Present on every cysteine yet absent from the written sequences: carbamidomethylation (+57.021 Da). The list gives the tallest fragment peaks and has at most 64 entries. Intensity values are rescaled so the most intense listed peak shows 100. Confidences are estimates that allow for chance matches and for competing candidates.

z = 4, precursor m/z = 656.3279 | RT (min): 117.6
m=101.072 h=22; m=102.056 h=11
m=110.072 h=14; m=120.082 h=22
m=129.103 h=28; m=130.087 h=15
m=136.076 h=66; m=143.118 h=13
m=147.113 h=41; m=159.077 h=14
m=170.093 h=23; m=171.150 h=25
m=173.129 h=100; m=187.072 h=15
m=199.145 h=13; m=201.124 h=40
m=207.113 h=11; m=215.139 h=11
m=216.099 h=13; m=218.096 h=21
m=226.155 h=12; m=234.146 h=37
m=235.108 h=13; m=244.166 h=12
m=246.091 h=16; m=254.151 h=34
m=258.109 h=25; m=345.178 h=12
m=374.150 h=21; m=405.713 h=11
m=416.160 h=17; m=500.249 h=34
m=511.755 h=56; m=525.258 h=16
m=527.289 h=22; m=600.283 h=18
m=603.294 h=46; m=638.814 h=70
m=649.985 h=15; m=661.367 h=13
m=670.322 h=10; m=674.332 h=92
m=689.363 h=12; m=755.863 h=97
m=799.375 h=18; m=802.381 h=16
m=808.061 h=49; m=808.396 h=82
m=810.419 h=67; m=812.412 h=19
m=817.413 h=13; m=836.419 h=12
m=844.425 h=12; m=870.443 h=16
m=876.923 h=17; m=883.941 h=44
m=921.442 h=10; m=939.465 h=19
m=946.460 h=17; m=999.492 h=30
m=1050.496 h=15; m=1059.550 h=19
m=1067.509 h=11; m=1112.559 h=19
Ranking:
- SLAQRDAQELYAAGENRLGTDESK (90%)
PTMs: none; Elemental formula: C108H176N34O42; Calculated mass: 2621.2681 Da; Explained intensity: 61%; Cleavages seen: 9 of 23; Stretches of unproven order: S1-L2, A3-Q8, G14-E22
What each peak is:
| m/z | ion |
|---|---|
| 173.13 | a2 |
| 755.86 | y14^2 |
| 674.33 | y13^2 |
| 808.40 | y22^3 M+1 |
| 638.81 | y12^2 |
| 136.08 | Y immonium |
| 808.06 | y22^3 |
| 603.29 | y11^2 |
| 147.11 | y1 |
| 201.12 | b2 |
| 234.15 | y2 |
| 254.15 | b3-H2O |
| 500.25 | b9^2 |
| 999.49 | b9 |
| 129.10 | y1-H2O |
| 258.11 | int(QE) |
| 101.07 | Q immonium |
| 812.41 | y15^2 |
| 876.92 | y16^2 |
| 870.44 | b8 |
| 130.09 | y1-NH3 |
| 187.07 | int(DA) |
| 159.08 | int(GT) |
| 235.11 | int(YA) |
| 345.18 | y3-H2O |
| 244.17 | a3 |
| 102.06 | E immonium |
| 207.11 | int(YA-CO) |

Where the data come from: Taxonomy: Homo sapiens. The sample: material: colorectal tissue, microdissected cells (FFPE); clinical group: adenoma. For these spectra the fragmentation method was HCD.